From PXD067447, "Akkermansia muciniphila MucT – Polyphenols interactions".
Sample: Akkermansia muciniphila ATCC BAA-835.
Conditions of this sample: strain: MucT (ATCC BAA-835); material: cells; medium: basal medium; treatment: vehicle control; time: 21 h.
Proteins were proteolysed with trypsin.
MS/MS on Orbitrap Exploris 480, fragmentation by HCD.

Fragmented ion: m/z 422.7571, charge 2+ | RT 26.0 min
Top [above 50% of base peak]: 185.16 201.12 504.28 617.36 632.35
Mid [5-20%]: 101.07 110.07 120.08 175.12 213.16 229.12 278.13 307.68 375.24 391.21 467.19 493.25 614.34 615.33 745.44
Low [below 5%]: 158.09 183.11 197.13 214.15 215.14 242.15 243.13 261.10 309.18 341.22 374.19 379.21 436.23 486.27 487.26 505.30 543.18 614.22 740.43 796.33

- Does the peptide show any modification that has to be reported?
  No reportable modification.

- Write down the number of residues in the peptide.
  7 residues long.

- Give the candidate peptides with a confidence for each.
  {"VIQILCR": 0.99}

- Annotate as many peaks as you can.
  {"101.07": "imm Q", "158.09": "y1-NH3", "175.12": "y1", "185.16": "a2", "213.16": "b2", "214.15": "int. IQ-CO", "242.15": "int. IQ", "261.10": "y2-NH3", "278.13": "y2", "341.22": "b3", "374.19": "y3-NH3", "391.21": "y3", "615.33": "y5-NH3", "632.35": "y5", "745.44": "y6"}